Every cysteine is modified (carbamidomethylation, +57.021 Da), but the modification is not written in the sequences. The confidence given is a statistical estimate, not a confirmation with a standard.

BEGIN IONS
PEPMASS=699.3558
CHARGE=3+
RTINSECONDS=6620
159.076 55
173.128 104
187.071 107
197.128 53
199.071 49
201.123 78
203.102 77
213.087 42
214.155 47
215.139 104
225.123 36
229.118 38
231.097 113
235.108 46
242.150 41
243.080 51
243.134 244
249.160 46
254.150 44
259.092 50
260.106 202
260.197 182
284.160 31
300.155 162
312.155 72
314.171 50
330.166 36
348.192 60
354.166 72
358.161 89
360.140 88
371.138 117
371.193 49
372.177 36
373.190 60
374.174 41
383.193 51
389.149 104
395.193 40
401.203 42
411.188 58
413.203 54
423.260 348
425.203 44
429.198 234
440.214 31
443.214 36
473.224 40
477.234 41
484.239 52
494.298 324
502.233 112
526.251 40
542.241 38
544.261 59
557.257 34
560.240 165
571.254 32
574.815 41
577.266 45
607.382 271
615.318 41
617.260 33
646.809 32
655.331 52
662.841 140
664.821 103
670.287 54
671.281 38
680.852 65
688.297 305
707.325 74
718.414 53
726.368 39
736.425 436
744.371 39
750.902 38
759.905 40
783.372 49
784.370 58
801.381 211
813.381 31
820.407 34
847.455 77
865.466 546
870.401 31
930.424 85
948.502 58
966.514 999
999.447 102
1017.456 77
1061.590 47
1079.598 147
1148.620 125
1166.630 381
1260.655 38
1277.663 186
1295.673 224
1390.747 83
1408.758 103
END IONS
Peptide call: ADLEMQIESLTEELAYLK
Match probability: 99%
Monoisotopic mass: 2095.0395 Da
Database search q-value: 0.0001
Organism: Homo sapiens
Precursor neutral mass: 2095.046 Da
Ions assigned: 159.076 a2, 173.128 internal SL-CO, 187.071 b2, 197.128 internal LT-H2O, 201.123 internal SL, 203.102 internal TE-CO, 213.087 internal TE-H2O, 214.155 internal QI-CO, 215.139 internal LT, 225.123 internal LE-H2O, 229.118 internal DL, 231.097 internal TE, 235.108 internal AY, 242.150 internal QI, 243.134 internal LE, 259.092 internal EE, 260.106 internal MQ, 260.197 y2, 300.155 b3, 312.155 internal IES-H2O, 314.171 internal ELA, 330.166 internal IES, 348.192 internal LAY, 354.166 internal EEL-H2O, 358.161 internal DLE, 360.140 internal TEE, 371.138 internal EMQ-H2O, 371.193 internal QIE, 372.177 internal EEL, 373.190 internal MQI, 374.174 internal LEM, 389.149 internal EMQ, 401.203 a4, 411.188 b4-H2O, 423.260 y3, 429.198 b4, 443.214 internal EELA, 473.224 internal LTEE, 477.234 internal ELAY, 494.298 y4, 502.233 internal LEMQ, 560.240 b5, 574.815 y10-H2O++, 607.382 y5, 670.287 b6-H2O, 688.297 b6, 718.414 y6-H2O, 736.425 y6, 759.905 y13-H2O++, 783.372 b7-H2O, 801.381 b7, 847.455 y7-H2O, 865.466 y7, 930.424 b8, 948.502 y8-H2O, 966.514 y8, 999.447 b9-H2O, 1017.456 b9, 1061.590 y9-H2O, 1079.598 y9, 1148.620 y10-H2O, 1166.630 y10, 1277.663 y11-H2O, 1295.673 y11, 1390.747 y12-H2O, 1408.758 y12

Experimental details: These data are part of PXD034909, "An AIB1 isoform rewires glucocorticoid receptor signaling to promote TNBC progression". This sample is of Homo sapiens origin. Recorded for this sample: strain: HEK-293T; material: cells; genotype: transient overexpression of murine AIB1 exon 5 skipped isoform (AIB1∆5); time: 24 h after transfection; treatment: pull-down with anti-AIB1 antibody; extract: AIB1 immunoprecipitate. Digestion of the proteins employed trypsin. Instrument: Orbitrap Fusion Lumos (fragmentation by HCD).